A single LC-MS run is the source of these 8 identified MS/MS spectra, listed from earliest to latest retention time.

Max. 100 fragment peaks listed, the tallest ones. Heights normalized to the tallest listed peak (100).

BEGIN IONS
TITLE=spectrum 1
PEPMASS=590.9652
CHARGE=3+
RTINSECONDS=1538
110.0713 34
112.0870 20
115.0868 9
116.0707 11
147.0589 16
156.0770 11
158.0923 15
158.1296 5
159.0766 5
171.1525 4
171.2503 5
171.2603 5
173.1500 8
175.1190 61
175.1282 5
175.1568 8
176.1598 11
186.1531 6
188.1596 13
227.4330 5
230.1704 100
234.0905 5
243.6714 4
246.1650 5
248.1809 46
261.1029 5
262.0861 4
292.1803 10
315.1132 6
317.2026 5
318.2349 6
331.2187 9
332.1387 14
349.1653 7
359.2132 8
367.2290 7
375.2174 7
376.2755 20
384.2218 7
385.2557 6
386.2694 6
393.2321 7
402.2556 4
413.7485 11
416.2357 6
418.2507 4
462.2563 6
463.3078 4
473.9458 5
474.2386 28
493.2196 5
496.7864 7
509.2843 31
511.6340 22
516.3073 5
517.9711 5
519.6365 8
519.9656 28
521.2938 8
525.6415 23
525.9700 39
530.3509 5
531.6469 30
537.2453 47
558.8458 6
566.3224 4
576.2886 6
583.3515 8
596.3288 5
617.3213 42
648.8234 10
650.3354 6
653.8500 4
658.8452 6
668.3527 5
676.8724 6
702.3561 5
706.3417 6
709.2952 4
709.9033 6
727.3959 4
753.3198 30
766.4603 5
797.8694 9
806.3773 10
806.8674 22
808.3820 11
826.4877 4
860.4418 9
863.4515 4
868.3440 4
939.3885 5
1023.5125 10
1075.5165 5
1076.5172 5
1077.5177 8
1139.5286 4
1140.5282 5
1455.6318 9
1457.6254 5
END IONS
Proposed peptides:
#1 [+229.1629]-EDK[+229.1629]ADTDTSC[+71.0371]R picked at isotope +1 - very likely
Fragment annotation: 112.0870 is R-NH3 immonium; 158.0923 is y(1)-NH3; 175.1190 is y(1); 230.1704 is cleaved tag; 331.2187 is a(1); 332.1387 is y(2)-NH3; 349.1653 is y(2); 359.2132 is b(1); 474.2386 is b(2); 509.2843 is b(5)++; 537.2453 is y(4); 617.3213 is b(7)++; 648.8234 is y(9)++; 658.8452 is b(8)-H2O++; 702.3561 is b(9)-H2O++; 706.3417 is y(10)++; 753.3198 is y(6); 868.3440 is y(7); 939.3885 is y(8)

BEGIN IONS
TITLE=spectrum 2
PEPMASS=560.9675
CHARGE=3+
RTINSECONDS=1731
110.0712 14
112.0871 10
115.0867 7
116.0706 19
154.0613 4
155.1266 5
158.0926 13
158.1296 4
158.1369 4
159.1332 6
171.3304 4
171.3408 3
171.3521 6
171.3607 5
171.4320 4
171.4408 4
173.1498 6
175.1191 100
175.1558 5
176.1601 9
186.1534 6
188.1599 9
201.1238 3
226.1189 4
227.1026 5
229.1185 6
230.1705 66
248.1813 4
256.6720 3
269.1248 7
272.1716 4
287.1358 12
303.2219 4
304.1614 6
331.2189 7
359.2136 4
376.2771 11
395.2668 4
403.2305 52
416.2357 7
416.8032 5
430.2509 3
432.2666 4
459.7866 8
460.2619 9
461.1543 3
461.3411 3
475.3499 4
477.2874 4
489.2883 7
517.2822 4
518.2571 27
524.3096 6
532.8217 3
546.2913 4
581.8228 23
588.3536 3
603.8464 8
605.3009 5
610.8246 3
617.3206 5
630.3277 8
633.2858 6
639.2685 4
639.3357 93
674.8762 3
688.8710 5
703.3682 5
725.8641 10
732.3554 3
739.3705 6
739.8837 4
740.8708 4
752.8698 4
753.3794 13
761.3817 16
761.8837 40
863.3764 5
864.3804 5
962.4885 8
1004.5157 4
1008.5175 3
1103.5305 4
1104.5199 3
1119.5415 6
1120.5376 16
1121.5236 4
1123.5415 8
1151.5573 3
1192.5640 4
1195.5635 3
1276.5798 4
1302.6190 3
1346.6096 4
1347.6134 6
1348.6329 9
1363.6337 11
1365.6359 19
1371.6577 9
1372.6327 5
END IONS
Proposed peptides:
#1 (tmt)-TEK(tmt)TEDDVER picked at isotope +1 - near certain
Molecular formula: C64[13C]8H120N16[15N]2O27 | Theoretical neutral mass: 1678.8779 Da | Matched intensity: 50% | Cleavages seen: 9 of 9
Fragment annotation: 112.0871 is R-NH3 immonium; 158.0926 is y(1)-NH3; 175.1191 is y(1); 201.1238 is internal VE-CO; 229.1185 is internal VE; 230.1705 is cleaved tag; 287.1358 is y(2)-NH3; 303.2219 is a(1); 304.1614 is y(2); 331.2189 is b(1); 403.2305 is y(3); 432.2666 is a(2); 459.7866 is b(4)++; 460.2619 is b(2); 461.1543 is internal TEDD; 518.2571 is y(4); 524.3096 is b(5)++; 581.8228 is b(6)++; 588.3536 is internal EK(tmt)T; 610.8246 is y(8)++; 630.3277 is b(7)-H2O++; 633.2858 is y(5); 639.3357 is b(7)++; 688.8710 is b(8)++; 863.3764 is y(7); 864.3804 is y(7) M+1

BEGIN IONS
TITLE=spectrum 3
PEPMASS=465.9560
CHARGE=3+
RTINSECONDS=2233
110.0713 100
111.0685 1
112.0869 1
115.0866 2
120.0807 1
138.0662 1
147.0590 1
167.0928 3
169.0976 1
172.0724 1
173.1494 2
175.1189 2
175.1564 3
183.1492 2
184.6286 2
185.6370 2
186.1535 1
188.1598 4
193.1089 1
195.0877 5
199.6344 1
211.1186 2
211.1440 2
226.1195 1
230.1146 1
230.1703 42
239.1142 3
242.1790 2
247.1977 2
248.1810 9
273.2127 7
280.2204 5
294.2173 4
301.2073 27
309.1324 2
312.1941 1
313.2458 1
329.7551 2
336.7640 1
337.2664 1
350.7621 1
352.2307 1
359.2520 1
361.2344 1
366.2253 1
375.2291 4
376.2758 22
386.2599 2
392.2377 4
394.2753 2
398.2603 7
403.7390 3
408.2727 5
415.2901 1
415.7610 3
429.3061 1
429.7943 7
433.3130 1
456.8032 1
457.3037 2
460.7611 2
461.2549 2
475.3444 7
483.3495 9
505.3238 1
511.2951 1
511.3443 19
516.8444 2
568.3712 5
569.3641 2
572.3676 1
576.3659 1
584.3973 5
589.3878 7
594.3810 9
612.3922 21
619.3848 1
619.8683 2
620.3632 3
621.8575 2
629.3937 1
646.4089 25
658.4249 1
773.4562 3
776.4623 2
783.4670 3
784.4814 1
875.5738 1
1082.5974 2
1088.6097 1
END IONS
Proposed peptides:
#1 (tmt)-APITHGNVK(tmt) picked at isotope +1 - near certain
Molecular formula: C57[13C]8H109N15[15N]2O16 | Theoretical neutral mass: 1393.8447 Da | Matched intensity: 74% | Cleavages seen: 8 of 8
Fragment annotation: 110.0713 is H immonium; 167.0928 is internal HG-CO; 172.0724 is internal GN; 183.1492 is internal PI-CO; 195.0877 is internal HG; 211.1186 is internal TH-CO; 211.1440 is internal PI; 230.1703 is cleaved tag; 239.1142 is internal TH; 273.2127 is a(1); 301.2073 is b(1); 309.1324 is internal HGN; 312.1941 is internal PIT; 359.2520 is y(1)-NH3; 366.2253 is b(5)-H2O++; 375.2291 is b(5)++; 376.2758 is y(1); 392.2377 is y(5)++; 398.2603 is b(2); 403.7390 is b(6)++; 460.7611 is b(7)++; 475.3444 is y(2); 483.3495 is a(3); 511.3443 is b(3); 584.3973 is a(4); 589.3878 is y(3); 594.3810 is b(4)-H2O; 612.3922 is b(4); 646.4089 is y(4); 783.4670 is y(5)

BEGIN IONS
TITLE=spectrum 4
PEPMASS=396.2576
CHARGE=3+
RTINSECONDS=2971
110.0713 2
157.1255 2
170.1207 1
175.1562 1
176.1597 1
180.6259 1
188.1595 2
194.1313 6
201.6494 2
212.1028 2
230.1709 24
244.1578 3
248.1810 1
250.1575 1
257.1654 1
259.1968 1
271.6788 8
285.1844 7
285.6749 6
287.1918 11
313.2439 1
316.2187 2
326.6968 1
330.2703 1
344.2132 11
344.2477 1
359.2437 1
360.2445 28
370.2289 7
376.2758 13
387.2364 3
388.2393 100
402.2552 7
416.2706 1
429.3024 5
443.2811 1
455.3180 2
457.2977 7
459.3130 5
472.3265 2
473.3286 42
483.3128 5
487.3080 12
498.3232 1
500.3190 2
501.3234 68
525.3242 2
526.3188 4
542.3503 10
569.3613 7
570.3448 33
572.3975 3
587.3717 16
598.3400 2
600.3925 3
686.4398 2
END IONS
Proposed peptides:
#1 (tmt)-GTLVQT(-h2o)K(tmt) - very likely
Molecular formula: C48[13C]8H97N11[15N]2O14 | Theoretical neutral mass: 1185.7487 Da | Matched intensity: 77% | Cleavages seen: 6 of 6
Fragment annotation: 212.1028 is internal QT(-h2o); 230.1709 is cleaved tag; 259.1968 is a(1); 285.1844 is y(3)-H2O++; 285.6749 is y(3)-NH3++; 287.1918 is b(1); 360.2445 is a(2); 370.2289 is b(2)-H2O; 376.2758 is y(1); 388.2393 is b(2); 459.3130 is y(2); 473.3286 is a(3); 483.3128 is b(3)-H2O; 501.3234 is b(3); 569.3613 is y(3)-H2O; 570.3448 is y(3)-NH3; 572.3975 is a(4); 587.3717 is y(3); 600.3925 is b(4); 686.4398 is y(4)

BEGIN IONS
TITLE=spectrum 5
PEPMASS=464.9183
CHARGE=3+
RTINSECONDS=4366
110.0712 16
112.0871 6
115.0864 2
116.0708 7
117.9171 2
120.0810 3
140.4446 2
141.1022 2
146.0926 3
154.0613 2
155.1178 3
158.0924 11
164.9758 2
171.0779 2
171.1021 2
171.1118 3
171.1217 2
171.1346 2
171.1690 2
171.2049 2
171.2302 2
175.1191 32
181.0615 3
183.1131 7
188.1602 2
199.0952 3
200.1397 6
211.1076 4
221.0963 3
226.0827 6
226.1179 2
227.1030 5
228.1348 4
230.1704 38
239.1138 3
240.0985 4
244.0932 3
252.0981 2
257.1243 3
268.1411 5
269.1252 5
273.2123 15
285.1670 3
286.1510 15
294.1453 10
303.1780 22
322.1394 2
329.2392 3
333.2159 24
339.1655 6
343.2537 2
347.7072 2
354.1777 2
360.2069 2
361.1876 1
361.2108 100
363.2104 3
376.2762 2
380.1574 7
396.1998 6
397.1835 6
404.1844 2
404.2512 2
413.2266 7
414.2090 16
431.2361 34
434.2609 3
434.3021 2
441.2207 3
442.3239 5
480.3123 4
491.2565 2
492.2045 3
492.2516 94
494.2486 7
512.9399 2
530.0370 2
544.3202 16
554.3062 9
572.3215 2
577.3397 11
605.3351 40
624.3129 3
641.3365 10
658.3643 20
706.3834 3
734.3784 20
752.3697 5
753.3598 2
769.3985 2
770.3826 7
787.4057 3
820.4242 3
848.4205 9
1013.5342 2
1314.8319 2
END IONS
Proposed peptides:
#1 (tmt)-MMLENLQQR picked at isotope +1 - near certain
Molecular formula: C55[13C]4H103N16[15N]O17S2 | Theoretical neutral mass: 1390.7264 Da | Matched intensity: 71% | Cleavages seen: 8 of 8
Fragment annotation: 112.0871 is R-NH3 immonium; 158.0924 is y(1)-NH3; 175.1191 is y(1); 200.1397 is internal NL-CO; 226.0827 is internal EN-H2O; 228.1348 is internal NL; 230.1704 is cleaved tag; 244.0932 is internal EN; 257.1243 is internal QQ; 285.1670 is y(2)-H2O; 286.1510 is y(2)-NH3; 303.1780 is y(2); 333.2159 is a(1); 361.2108 is b(1); 413.2266 is y(3)-H2O; 414.2090 is y(3)-NH3; 431.2361 is y(3); 492.2516 is b(2); 544.3202 is y(4); 577.3397 is a(3); 605.3351 is b(3); 641.3365 is y(5)-NH3; 658.3643 is y(5); 706.3834 is a(4); 734.3784 is b(4); 769.3985 is y(6)-H2O; 770.3826 is y(6)-NH3; 787.4057 is y(6); 820.4242 is a(5); 848.4205 is b(5)

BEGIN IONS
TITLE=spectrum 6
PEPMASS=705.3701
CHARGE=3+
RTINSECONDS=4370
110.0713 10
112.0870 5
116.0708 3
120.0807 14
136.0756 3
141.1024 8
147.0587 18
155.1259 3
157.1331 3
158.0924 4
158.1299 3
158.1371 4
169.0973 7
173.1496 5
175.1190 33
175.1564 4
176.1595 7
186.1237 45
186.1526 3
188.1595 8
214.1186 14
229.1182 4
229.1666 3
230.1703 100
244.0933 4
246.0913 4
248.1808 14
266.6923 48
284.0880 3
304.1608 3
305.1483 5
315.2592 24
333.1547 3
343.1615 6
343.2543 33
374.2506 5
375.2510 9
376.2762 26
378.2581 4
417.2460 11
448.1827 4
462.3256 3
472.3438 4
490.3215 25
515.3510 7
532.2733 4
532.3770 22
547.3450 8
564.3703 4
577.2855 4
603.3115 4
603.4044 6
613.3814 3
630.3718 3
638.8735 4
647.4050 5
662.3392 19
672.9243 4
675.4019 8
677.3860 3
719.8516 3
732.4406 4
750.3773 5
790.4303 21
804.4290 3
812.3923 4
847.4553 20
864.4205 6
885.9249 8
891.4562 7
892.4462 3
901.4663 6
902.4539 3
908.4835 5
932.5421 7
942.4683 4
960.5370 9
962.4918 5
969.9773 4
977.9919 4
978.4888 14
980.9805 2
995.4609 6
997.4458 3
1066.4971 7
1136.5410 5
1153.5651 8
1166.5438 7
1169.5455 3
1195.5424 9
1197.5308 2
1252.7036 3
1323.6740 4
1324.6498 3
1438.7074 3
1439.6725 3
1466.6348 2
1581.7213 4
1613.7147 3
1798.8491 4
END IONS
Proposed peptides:
#1 [+229.1629]-LFGQDGLC[+71.0371]ASC[+71.0371]DK[+229.1629]R picked at isotope +1 - very likely
Fragment annotation: 112.0870 is R-NH3 immonium; 120.0807 is F immonium; 158.0924 is y(1)-NH3; 175.1190 is y(1); 230.1703 is cleaved tag; 244.0933 is internal QD; 246.0913 is internal C[+71.0371]A; 266.6923 is y(2)++; 315.2592 is a(1); 333.1547 is internal FGQ; 343.2543 is b(1); 448.1827 is internal FGQD; 462.3256 is a(2); 490.3215 is b(2); 515.3510 is y(2)-NH3; 532.3770 is y(2); 547.3450 is b(3); 577.2855 is y(7)++; 630.3718 is y(3)-NH3; 647.4050 is y(3); 662.3392 is y(9)++; 675.4019 is b(4); 719.8516 is y(10)++; 790.4303 is b(5); 804.4290 is y(4)-NH3; 812.3923 is y(12)++; 847.4553 is b(6); 885.9249 is y(13)++; 891.4562 is y(5)-NH3; 908.4835 is y(5); 932.5421 is a(7); 960.5370 is b(7); 962.4918 is y(6)-NH3; 1136.5410 is y(7)-NH3; 1153.5651 is y(7); 1323.6740 is y(9); 1438.7074 is y(10); 1581.7213 is b(12)

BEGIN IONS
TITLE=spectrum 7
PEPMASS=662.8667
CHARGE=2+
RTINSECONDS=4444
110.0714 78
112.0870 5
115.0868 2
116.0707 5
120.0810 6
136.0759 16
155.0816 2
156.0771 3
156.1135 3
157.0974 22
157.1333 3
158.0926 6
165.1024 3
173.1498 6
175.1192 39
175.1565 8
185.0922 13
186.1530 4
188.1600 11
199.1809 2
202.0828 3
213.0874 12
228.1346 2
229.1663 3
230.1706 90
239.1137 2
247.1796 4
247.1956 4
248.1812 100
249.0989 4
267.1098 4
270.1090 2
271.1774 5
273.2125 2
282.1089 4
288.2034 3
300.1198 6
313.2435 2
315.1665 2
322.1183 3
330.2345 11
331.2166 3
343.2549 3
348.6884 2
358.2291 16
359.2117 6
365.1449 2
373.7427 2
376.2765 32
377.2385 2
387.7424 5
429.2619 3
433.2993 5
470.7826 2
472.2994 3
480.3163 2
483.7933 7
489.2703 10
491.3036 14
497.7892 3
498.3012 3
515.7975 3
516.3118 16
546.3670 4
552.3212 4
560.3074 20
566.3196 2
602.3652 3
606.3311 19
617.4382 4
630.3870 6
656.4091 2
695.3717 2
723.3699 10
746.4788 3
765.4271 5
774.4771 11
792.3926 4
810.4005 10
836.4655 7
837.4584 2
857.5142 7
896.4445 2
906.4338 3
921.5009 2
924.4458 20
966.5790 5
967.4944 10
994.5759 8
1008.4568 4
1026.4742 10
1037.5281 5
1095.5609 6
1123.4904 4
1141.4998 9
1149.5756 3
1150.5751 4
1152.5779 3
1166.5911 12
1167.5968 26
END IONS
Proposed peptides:
#1 (tmt)-QMAYSNLLR - near certain
Molecular formula: C55[13C]4H98N15[15N]O16S | Theoretical neutral mass: 1323.7172 Da | Matched intensity: 32% | Cleavages seen: 8 of 8
Fragment annotation: 112.0870 is R-NH3 immonium; 136.0759 is Y immonium; 158.0926 is y(1)-NH3; 175.1192 is y(1); 230.1706 is cleaved tag; 271.1774 is y(2)-NH3; 288.2034 is y(2); 315.1665 is internal SNL; 330.2345 is a(1); 358.2291 is b(1); 365.1449 is internal YSN; 489.2703 is b(2); 498.3012 is y(4)-NH3; 560.3074 is b(3); 602.3652 is y(5); 695.3717 is a(4); 723.3699 is b(4); 765.4271 is y(6); 792.3926 is b(5)-H2O; 810.4005 is b(5); 836.4655 is y(7); 906.4338 is b(6)-H2O; 924.4458 is b(6); 1037.5281 is b(7)

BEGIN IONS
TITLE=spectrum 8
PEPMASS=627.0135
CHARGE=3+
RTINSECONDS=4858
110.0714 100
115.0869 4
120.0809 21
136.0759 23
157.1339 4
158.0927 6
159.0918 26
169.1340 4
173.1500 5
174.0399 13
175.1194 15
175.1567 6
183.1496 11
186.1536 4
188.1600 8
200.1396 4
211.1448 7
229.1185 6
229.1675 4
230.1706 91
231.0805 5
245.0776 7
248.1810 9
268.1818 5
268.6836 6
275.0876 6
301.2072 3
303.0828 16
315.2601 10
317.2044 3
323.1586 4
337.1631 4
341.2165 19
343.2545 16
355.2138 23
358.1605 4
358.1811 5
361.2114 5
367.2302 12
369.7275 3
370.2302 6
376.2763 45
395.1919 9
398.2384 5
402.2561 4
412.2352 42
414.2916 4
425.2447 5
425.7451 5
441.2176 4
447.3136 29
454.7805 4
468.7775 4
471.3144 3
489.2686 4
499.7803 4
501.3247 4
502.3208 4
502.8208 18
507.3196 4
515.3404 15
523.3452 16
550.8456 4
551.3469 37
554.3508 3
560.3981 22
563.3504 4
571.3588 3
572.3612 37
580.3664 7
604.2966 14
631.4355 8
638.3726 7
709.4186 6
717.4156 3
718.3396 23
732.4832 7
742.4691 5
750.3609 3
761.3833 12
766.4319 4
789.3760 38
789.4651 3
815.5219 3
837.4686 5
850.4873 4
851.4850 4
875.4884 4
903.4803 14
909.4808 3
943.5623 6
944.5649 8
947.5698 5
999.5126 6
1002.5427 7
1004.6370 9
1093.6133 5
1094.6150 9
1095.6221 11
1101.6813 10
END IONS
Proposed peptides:
#1 (tmt)-MQDNAPLM(ox)TALAK(tmt) picked at isotope +1 - near certain
Molecular formula: C75[13C]8H142N18[15N]2O24S2 | Theoretical neutral mass: 1877.0156 Da | Matched intensity: 27% | Cleavages seen: 11 of 12
Fragment annotation: 230.1706 is cleaved tag; 361.2114 is b(1); 376.2763 is y(1); 447.3136 is y(2); 489.2686 is b(2); 560.3981 is y(3); 604.2966 is b(3); 631.4355 is y(4); 718.3396 is b(4); 732.4832 is y(5); 761.3833 is a(5); 789.3760 is b(5); 815.5219 is y(6)-CH4SO; 999.5126 is b(7)

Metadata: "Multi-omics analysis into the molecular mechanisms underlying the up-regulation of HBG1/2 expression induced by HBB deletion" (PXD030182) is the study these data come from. Derived from Homo sapiens. Cleavage enzyme: trypsin. Instrument used: LTQ Orbitrap. Fragmentation used: HCD.